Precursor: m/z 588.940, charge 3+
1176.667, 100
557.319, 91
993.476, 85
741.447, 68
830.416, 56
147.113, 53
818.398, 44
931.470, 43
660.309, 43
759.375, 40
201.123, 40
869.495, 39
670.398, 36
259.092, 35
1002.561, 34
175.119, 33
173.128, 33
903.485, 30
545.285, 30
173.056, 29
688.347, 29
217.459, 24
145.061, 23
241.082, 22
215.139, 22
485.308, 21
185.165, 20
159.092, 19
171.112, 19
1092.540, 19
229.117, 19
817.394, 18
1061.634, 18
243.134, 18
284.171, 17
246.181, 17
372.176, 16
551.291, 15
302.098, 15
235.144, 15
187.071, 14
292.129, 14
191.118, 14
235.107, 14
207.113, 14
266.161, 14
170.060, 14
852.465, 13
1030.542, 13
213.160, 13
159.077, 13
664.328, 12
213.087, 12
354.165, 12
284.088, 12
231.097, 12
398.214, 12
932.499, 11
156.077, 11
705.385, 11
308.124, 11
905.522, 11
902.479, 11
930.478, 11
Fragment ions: 147.113 -> y1 +K | 284.171 -> y2 +H | 398.214 -> y3 +N | 545.285 -> y4 +F | 660.309 -> y5 +D | 759.375 -> y6 +V | 830.416 -> y7 +A | 993.476 -> y8 +Y | 1092.540 -> y9 +V | 173.056 -> b2 +DG | 302.098 -> b3 +E | 266.161 -> y2-H2O | 284.088 -> b3-H2O | 145.061 -> a2 | 354.165 -> int EEI-H2O | 372.176 -> int EEI
Candidate sequences:
1. DGEEEIVYAVDFNHK (confidence 0.99)
Mods: none; Bond coverage: 11 of 14; Protein's organism: Homo sapiens; Neutral mass: 1763.798 Da

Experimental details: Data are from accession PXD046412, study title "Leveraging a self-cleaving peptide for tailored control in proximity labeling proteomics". The sample was sourced from Homo sapiens. Recorded for this sample: material: cells; extract: streptavidin pull-down of biotinylated proteins. Proteolysis: trypsin. Spectra from Q Exactive HF. The peak lists were processed by MaxQuant, which moves fragments of known charge to their 1+ m/z.